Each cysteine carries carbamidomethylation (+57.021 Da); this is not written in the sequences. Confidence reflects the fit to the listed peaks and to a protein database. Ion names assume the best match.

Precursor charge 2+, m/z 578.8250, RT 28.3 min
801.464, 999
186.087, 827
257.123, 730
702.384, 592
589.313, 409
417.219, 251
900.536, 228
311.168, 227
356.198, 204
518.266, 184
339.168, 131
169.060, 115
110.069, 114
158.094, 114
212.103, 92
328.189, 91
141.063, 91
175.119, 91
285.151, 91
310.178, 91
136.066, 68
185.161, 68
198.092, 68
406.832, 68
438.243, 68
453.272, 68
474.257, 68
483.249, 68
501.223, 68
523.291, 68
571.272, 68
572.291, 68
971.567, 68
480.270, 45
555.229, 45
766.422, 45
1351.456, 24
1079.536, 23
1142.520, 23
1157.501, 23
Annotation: 175.119 -> y(1) +R, 417.219 -> y(5), 518.266 -> y(6) +T, 589.313 -> y(7) +A, 702.384 -> y(8) +L, 801.464 -> y(9) +V, 900.536 -> y(10) +V, 971.567 -> y(11) +A, 186.087 -> b(2) +AN, 257.123 -> b(3) +A, 356.198 -> b(4) +V, 572.291 -> y(7)-NH3, 169.060 -> b(2)-NH3, 339.168 -> b(4)-NH3, 438.243 -> b(5)-NH3, 158.094 -> a(2), 285.151 -> internal NAV
Best match: ANAVVLATGGAGR (99%)
Theoretical neutral mass: 1155.6360 Da | Mass error: -0.5 ppm | Backbone bonds with an ion: 8 of 12 | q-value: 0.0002

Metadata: For digestion, trypsin was used.